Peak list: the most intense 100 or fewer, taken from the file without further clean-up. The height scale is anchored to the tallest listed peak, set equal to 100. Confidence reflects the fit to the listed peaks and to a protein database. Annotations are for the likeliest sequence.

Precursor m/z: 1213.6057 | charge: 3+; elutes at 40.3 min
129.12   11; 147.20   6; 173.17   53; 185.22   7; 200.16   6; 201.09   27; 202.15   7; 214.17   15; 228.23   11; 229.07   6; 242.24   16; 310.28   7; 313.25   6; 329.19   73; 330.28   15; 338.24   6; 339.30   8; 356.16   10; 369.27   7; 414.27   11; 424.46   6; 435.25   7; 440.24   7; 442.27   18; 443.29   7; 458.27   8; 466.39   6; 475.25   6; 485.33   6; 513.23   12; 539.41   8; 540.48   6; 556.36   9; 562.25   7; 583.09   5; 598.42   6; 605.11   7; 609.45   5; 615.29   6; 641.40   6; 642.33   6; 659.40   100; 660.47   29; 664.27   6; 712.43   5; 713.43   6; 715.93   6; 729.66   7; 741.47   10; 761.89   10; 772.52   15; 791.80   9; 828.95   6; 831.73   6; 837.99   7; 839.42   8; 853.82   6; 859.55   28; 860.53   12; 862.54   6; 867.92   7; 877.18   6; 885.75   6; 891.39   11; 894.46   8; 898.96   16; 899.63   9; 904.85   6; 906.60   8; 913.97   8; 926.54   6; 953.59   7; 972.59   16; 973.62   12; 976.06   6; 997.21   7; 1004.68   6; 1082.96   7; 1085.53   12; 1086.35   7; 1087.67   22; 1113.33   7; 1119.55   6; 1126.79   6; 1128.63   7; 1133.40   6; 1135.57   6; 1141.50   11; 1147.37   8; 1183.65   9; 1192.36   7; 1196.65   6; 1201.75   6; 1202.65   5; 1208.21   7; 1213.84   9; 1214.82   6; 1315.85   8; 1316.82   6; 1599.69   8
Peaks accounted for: 147.20 (y1); 475.25 (y4); 562.25 (y5); 659.40 (y6); 772.52 (y7); 859.55 (y8); 972.59 (y9); 1087.67 (y10); 1315.85 (y12); 1599.69 (y29^2); 201.09 (b2); 329.19 (b3); 442.27 (b4); 556.36 (b5); 129.12 (y1-H2O); 200.16 (y2-H2O); 458.27 (y4-NH3); 641.40 (y6-H2O); 1183.65 (y11-NH3); 539.41 (b5-NH3); 976.06 (b18-H2O^2); 173.17 (a2); 414.27 (a4); 443.29 (b4 M+1); 660.47 (y6 M+1); 860.53 (y8 M+1); 973.62 (y9 M+1); 1316.82 (y12 M+1)
Candidate sequences:
  TVQLNTSANNDVQVHM[+15.9949]LSNIQDIDISLPSQEAK - highly likely
PTMs: oxidation on M16
Formula: C152H252N44O57S
Calculated mass: 3637.7894 Da
Mass error: +1.6 ppm
Matched intensity: 49%
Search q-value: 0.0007
Stretches of unproven order: T1-V2, T6-Q21, D22-I23, Q30-A32

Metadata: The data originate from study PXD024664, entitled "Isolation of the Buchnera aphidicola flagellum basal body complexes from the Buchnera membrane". Material from Buchnera aphidicola str. APS (Acyrthosiphon pisum) was analysed. Experimental condition: strain: APS (symbiont of Acyrthosiphon pisum); material: Buchnera cells isolated from pea aphids; host: Acyrthosiphon pisum line LSR1, 4th instar. The protease here was trypsin. Instrument = Orbitrap Fusion. Fragment tolerance: 0.5 m/z.